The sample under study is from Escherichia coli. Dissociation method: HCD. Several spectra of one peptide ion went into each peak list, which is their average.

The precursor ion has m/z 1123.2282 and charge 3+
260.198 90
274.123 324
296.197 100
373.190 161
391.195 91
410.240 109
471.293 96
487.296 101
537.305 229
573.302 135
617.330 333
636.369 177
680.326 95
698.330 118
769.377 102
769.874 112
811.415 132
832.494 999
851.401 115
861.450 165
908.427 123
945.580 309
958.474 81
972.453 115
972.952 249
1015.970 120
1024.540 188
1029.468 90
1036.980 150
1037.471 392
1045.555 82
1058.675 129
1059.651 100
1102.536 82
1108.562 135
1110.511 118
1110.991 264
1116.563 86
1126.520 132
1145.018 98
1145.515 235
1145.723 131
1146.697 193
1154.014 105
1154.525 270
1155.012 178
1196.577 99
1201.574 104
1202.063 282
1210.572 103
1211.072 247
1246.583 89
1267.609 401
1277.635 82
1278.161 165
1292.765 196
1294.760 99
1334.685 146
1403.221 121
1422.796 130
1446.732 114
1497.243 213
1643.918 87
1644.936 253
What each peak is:
| m/z | ion |
|---|---|
| 260.20 | y2 |
| 537.31 | y4 |
| 636.37 | y5 |
| 832.49 | y7 |
| 945.58 | y8 |
| 1058.68 | y9 |
| 1292.77 | y11 |
| 1029.47 | b18-H2O++ |
| 296.20 | PVV internal |
| 391.20 | NYL internal |
| 410.24 | PVVN internal |
| 573.30 | PVVNY internal |
Assignment: VMVTSHLGRPTEGEYN[Methylthio]EEFSLLPVVNYLK 90%
Mods: methylthio (MMTS) blocking on N16
Molecular formula: C151H235N37O46S2
Calculated monoisotopic mass: 3366.6628 Da
Bond coverage: 7 of 28
Source protein: Phosphoglycerate kinase (pgk, P0A799)
Order taken from the database: V1-E18, F19-S20, P23-V24, N26-Y27, L28-K29